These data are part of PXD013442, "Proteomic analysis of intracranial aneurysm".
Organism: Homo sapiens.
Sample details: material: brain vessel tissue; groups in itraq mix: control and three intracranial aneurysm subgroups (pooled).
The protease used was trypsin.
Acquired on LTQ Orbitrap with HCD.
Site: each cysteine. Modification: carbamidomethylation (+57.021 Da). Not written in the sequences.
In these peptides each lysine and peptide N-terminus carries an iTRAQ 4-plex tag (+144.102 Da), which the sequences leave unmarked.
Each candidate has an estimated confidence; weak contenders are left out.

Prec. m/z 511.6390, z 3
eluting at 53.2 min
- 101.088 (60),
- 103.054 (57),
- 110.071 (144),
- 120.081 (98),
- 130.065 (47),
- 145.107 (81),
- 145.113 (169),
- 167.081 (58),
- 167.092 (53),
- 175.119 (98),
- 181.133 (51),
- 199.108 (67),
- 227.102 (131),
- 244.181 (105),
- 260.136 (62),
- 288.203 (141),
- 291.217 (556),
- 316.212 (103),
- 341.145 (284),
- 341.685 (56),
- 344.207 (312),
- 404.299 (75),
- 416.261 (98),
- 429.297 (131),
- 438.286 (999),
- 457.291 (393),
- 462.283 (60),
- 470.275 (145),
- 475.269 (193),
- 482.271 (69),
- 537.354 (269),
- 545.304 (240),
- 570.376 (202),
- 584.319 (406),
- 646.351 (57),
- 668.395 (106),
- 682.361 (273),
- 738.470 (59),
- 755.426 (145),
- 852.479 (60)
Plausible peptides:
1. AGALLPAIHEQLR | firm
Modified residues: only the fixed ones
Molecular formula: C66[13C]3H117N20[15N]O18
Monoisotopic mass: 1531.8956 Da
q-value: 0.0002
Order not fixed by the main ion series: A1-A3, P6-A7
Annotation: 110.071 immonium H; 175.119 y1; 288.203 y2; 316.212 a3; 341.685 y5^2; 344.207 b3; 416.261 y3; 429.297 a4; 457.291 b4; 482.271 y8^2; 545.304 y4; 570.376 b5; 682.361 y5; 738.470 b7